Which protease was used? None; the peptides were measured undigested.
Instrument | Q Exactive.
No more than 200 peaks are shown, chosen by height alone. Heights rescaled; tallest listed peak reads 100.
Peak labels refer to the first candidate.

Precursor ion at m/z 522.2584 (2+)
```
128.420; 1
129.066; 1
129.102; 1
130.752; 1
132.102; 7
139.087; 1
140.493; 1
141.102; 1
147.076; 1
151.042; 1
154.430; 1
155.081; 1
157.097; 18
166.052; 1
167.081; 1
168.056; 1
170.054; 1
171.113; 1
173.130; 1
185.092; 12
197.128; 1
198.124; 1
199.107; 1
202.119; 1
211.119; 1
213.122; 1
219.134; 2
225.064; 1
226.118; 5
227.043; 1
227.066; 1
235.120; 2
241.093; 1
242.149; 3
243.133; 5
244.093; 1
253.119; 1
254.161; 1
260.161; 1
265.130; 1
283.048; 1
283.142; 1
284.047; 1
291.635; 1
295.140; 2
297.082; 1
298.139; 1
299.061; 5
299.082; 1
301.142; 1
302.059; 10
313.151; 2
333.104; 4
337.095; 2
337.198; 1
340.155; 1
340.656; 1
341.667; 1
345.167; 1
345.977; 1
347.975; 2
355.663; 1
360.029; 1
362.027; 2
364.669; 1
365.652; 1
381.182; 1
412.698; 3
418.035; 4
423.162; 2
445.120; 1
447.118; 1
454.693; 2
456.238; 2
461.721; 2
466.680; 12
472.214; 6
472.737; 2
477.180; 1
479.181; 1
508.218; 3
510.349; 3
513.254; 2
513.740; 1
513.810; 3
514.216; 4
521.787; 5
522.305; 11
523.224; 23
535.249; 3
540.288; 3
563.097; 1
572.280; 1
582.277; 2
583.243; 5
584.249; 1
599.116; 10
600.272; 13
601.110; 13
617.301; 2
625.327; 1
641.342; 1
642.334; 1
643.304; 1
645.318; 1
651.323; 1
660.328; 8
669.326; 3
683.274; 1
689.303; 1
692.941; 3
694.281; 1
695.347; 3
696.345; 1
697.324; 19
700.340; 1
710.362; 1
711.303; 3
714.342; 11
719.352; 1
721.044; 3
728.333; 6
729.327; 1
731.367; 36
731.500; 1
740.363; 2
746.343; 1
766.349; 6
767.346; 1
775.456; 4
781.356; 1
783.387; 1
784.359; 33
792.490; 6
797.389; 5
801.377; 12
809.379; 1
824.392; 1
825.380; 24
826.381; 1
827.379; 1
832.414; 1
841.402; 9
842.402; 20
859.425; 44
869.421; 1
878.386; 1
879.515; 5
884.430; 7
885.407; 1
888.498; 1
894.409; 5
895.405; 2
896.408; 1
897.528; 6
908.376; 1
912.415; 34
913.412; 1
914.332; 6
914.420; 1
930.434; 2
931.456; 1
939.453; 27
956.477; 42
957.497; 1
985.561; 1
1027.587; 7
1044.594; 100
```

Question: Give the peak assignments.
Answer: y1 (132.10), y2 (260.16), y5 (660.33), y6 (731.37), y7 (859.43), y8 (956.48), b2 (185.09), b3 (313.15), b5 (540.29), b6 (669.33), b7 (784.36), b8 (912.42), y2-18 (242.15), y2-17 (243.13), y5-17 (643.30), y6-17 (714.34), y7-17 (842.40), y8-17 (939.45), b2-18 (167.08), b3-18 (295.14), b6-18 (651.32), b7-18 (766.35), b8-18 (894.41), a2 (157.10), precursor-18(2+) (513.25), precursor-17(2+) (513.74), PQ-28 internal (198.12), PQ internal (226.12), DQ internal (244.09), ARED internal (472.21), PQARED internal (697.32), b7-18 13C (767.35), b8-18 13C (895.41), b8-18 13C2 (896.41), b8 13C (913.41)

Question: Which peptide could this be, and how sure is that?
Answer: SPQAREDQL
Estimated probability: 99%
Runners-up: n/a
Probable co-eluting peptide: RPKKPGQSF, charge 2, m/z 522.80; its peaks: y2 (253.12), b2 (254.16), b4 (510.35), y5 (535.25), b8 (879.52), y8 (888.50)